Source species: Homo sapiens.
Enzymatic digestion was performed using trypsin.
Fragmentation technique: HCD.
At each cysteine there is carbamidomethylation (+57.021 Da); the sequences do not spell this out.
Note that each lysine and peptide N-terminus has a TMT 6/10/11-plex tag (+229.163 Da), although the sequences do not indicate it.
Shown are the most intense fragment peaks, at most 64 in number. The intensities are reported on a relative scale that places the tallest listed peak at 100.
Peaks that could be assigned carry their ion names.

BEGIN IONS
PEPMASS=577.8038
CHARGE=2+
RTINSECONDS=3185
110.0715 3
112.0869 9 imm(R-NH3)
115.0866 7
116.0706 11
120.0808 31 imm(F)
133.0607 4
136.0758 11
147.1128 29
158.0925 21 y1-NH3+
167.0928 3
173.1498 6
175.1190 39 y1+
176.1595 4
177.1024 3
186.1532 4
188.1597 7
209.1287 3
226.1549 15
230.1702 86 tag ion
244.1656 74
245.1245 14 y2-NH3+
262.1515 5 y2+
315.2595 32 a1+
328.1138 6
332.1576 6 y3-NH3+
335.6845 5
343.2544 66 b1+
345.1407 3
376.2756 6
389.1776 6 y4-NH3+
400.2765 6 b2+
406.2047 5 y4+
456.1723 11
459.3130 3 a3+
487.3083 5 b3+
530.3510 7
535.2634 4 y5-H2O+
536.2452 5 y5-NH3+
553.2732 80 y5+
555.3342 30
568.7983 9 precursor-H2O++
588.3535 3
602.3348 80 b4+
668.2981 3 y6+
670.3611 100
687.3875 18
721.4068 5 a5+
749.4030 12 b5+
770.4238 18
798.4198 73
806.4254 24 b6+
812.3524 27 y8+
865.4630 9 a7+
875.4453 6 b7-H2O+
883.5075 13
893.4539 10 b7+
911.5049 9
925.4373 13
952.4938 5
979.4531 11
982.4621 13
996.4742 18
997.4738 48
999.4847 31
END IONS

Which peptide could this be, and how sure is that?
LGSDFGSSR
Estimated probability: 0.99

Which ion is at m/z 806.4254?
That peak, m/z 806.4254, is b6+: the first 6 residues (LGSDFG), charge 1+.

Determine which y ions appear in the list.
y1, y2, y4, y5, y6 and y8.

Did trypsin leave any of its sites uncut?
None were missed.